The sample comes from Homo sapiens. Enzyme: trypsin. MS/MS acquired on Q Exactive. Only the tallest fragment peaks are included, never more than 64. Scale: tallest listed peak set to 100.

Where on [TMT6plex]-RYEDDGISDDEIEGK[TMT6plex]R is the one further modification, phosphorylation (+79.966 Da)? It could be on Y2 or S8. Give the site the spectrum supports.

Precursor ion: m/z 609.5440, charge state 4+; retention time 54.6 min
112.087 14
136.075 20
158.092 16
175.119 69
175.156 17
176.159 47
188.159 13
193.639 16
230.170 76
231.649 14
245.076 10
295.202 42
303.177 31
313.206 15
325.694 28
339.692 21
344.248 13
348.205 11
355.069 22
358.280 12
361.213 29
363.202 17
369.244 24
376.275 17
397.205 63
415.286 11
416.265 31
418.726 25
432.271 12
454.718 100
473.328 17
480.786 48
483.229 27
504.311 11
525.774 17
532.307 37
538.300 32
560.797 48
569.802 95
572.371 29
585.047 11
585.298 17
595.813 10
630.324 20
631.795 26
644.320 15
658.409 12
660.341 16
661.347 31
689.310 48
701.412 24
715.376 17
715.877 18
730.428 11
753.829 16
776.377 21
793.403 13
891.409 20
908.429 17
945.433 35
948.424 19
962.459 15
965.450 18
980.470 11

Compatible with b4²⁺ at 397.205, b5²⁺ at 454.718 and b6²⁺ at 483.229: S8. Not compatible: Y2. S8 carries the modification: [TMT6plex]-RYEDDGIS[Phospho]DDEIEGK[TMT6plex]R.

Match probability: 99%
Fragment ions: [(454.718, "b5²⁺"), (230.170, "tag ion"), (175.119, "y1"), (397.205, "b4²⁺"), (689.310, "b10-H3PO4²⁺"), (480.786, "y6²⁺"), (295.202, "y3²⁺"), (532.307, "b2-NH3"), (538.300, "y7²⁺"), (416.265, "y5²⁺"), (661.347, "b3-NH3"), (572.371, "y3-NH3"), (483.229, "b6²⁺"), (631.795, "b9-H3PO4²⁺"), (701.412, "y4-NH3"), (339.692, "b3²⁺"), (776.377, "b4-NH3"), (630.324, "y9-H3PO4²⁺"), (891.409, "b5-NH3"), (136.075, "Y immonium"), (948.424, "b6-NH3"), (965.450, "b6"), (715.877, "y11-H3PO4²⁺ isotope"), (908.429, "b5"), (715.376, "y11-H3PO4²⁺"), (585.298, "parent-H3PO4⁴⁺ isotope"), (193.639, "b1²⁺"), (158.092, "y1-NH3"), (753.829, "b11-H3PO4²⁺"), (112.087, "R-NH3 immonium"), (793.403, "b4"), (585.047, "parent-H3PO4⁴⁺"), (415.286, "int(GK[TMT6plex])"), (595.813, "y8²⁺"), (245.076, "int(ED)")]